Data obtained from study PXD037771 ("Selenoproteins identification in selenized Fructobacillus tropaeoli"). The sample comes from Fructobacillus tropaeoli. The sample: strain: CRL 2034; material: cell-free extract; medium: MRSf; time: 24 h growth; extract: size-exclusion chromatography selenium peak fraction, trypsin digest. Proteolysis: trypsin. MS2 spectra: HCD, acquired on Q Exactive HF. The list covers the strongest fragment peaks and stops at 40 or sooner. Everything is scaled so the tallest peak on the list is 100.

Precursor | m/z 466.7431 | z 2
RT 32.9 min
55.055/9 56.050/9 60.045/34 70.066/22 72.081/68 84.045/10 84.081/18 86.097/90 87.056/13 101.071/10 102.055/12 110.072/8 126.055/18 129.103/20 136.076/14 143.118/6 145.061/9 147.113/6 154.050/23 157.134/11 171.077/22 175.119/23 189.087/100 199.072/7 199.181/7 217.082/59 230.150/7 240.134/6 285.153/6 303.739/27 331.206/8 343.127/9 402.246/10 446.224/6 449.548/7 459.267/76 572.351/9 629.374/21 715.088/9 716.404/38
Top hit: SESGIGAGVR
ID confidence: very high, 99%
PTMs: none; Calculated mass: 931.4723 Da; Precursor mass error: -0.7 ppm; Share of listed intensity explained: 68%; Backbone bonds with an ion: 7 of 9; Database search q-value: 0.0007; From protein: Alanine--tRNA ligase (alaS, A0ABM9MYZ5); Taxon: Fructobacillus tropaeoli; Specificity: one end was not made by the enzyme
Interpreted peaks:
60.045 a1
72.081 immonium V
84.045 immonium E-H2O
86.097 immonium L/I
102.055 immonium E
145.061 int(SG)
175.119 y1
189.087 a2
199.072 b2-H2O
217.082 b2
285.153 int(GAGV)
331.206 y3
343.127 b4-H2O
402.246 y4
459.267 y5
572.351 y6
629.374 y7
716.404 y8